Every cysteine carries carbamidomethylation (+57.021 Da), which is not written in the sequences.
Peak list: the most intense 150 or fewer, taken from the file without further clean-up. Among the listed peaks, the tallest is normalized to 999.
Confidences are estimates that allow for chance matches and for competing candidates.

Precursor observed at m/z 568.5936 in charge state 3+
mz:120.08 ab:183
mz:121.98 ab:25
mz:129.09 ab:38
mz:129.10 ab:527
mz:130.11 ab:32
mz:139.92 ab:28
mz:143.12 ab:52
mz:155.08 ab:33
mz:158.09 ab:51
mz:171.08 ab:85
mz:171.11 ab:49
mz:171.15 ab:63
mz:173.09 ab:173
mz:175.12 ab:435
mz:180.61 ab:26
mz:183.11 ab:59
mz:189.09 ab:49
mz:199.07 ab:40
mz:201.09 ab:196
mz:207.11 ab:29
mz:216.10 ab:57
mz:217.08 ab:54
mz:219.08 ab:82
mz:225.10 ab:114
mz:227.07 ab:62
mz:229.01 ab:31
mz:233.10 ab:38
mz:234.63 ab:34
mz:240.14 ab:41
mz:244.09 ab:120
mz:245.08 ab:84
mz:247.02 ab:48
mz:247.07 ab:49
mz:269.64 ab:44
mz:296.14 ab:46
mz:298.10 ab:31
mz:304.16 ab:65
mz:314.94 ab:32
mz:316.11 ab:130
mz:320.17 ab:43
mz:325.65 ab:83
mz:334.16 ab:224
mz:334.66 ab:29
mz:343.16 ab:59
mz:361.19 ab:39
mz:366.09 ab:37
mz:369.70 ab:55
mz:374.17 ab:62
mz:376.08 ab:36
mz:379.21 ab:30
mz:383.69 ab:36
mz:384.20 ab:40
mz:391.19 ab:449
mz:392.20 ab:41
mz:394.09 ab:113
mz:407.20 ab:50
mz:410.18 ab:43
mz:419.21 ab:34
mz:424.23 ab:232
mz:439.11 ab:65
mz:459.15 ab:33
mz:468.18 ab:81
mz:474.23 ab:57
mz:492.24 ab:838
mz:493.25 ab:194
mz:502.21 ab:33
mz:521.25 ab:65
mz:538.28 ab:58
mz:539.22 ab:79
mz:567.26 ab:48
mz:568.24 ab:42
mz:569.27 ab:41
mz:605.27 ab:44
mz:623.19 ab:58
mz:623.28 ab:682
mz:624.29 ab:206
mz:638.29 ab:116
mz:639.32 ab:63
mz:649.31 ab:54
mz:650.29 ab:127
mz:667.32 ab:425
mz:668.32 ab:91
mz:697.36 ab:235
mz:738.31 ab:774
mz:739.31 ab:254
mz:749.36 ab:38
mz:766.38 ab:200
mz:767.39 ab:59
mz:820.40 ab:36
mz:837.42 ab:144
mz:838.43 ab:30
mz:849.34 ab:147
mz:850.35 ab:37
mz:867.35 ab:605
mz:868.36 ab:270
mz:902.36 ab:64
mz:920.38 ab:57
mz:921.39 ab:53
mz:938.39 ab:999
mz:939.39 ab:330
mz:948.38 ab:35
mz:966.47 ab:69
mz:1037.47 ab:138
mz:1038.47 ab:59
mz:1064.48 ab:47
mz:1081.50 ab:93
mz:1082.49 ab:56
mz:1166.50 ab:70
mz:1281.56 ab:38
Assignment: KASHNEVAEDMTSER
Confidence in the match: almost certain
Modifications: none
Formula: C67H110N22O28S
Monoisotopic mass: 1702.7581 Da
Error: +0.5 ppm
Intensity explained: 82%
Bond coverage: 11 of 14
Protein: Fungal lipase-type domain-containing protein (LtaPh_3521900, A0A640KYU5)
Position in protein: 148-162
Protein's organism: Leishmania tarentolae
Precursor neutral mass: 1702.759 Da
Peaks accounted for: VA-CO internal at 143.12 | y1-NH3 at 158.09 | TS-H2O internal at 171.08 | VA internal at 171.11 | AE-CO internal at 173.09 | y1 at 175.12 | b2-NH3 at 183.11 | TS internal at 189.09 | SE-H2O internal at 199.07 | AE internal at 201.09 | NE-CO internal at 216.10 | SE internal at 217.08 | DM-CO internal at 219.08 | SH internal at 225.10 | ED-H2O internal at 227.07 | MT internal at 233.10 | NE internal at 244.09 | ED internal at 245.08 | DM internal at 247.07 | b5++ at 269.64 | ASH internal at 296.14 | AED-H2O internal at 298.10 | y2 at 304.16 | AED internal at 316.11 | b6-NH3++ at 325.65 | b6++ at 334.16 | b6++ isotope at 334.66 | NEV internal at 343.16 | y3-NH3 at 374.17 | b7++ at 383.69 | y3 at 391.19 | y3 isotope at 392.20 | b4-NH3 at 407.20 | ASHN internal at 410.18 | b8++ at 419.21 | b4 at 424.23 | SHNE internal at 468.18 | y4-H2O at 474.23 | y4 at 492.24 | y4 isotope at 493.25 | b5-NH3 at 521.25 | b5 at 538.28 | y5-H2O at 605.27 | y5 at 623.28 | y5 isotope at 624.29 | a6 at 639.32 | b6-H2O at 649.31 | b6-NH3 at 650.29 | b6 at 667.32 | b6 isotope at 668.32 | y6 at 738.31 | y6 isotope at 739.31 | b7-NH3 at 749.36 | b7 at 766.38 | b7 isotope at 767.39 | b8-NH3 at 820.40 | b8 at 837.42 | b8 isotope at 838.43 | y7-H2O at 849.34 | y7-H2O isotope at 850.35 | y7 at 867.35 | y7 isotope at 868.36 | y8-H2O at 920.38 | y8-H2O isotope at 921.39 | y8 at 938.39 | y8 isotope at 939.39 | b9 at 966.47 | y9 at 1037.47 | y9 isotope at 1038.47 | b10-NH3 at 1064.48 | b10 at 1081.50 | b10 isotope at 1082.49 | y10 at 1166.50

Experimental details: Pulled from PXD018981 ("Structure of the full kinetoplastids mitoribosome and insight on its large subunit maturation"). Species listed for the study: Leishmania tarentolae and Trypanosoma cruzi cruzi. Enzymatic digestion was performed using trypsin. Mass spectrometer Q Exactive, fragmentation HCD.